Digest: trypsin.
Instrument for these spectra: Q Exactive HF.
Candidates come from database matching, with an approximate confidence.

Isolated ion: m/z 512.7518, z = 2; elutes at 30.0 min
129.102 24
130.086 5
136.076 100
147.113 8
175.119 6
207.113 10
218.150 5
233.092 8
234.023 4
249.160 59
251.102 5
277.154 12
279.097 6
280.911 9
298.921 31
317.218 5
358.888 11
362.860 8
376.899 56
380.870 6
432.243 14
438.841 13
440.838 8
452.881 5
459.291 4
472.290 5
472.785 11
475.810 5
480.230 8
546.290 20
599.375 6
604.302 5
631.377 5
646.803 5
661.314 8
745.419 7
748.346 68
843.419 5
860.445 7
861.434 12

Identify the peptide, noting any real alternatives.
- YLSDNPTSK - 0.99

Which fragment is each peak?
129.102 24 y_1-H2O
130.086 5 y_1-NH3
136.076 100 imm(Y)
147.113 8 y_1
175.119 6 unassigned
207.113 10 unassigned
218.150 5 unassigned
233.092 8 unassigned
234.023 4 unassigned
249.160 59 a_2
251.102 5 unassigned
277.154 12 b_2
279.097 6 unassigned
280.911 9 unassigned
298.921 31 unassigned
317.218 5 unassigned
358.888 11 unassigned
362.860 8 unassigned
376.899 56 unassigned
380.870 6 unassigned
432.243 14 y_4
438.841 13 unassigned
440.838 8 unassigned
452.881 5 unassigned
459.291 4 unassigned
472.290 5 unassigned
472.785 11 unassigned
475.810 5 unassigned
480.230 8 unassigned
546.290 20 y_5
599.375 6 unassigned
604.302 5 unassigned
631.377 5 unassigned
646.803 5 unassigned
661.314 8 y_6
745.419 7 unassigned
748.346 68 y_7
843.419 5 y_8-H2O
860.445 7 unassigned
861.434 12 y_8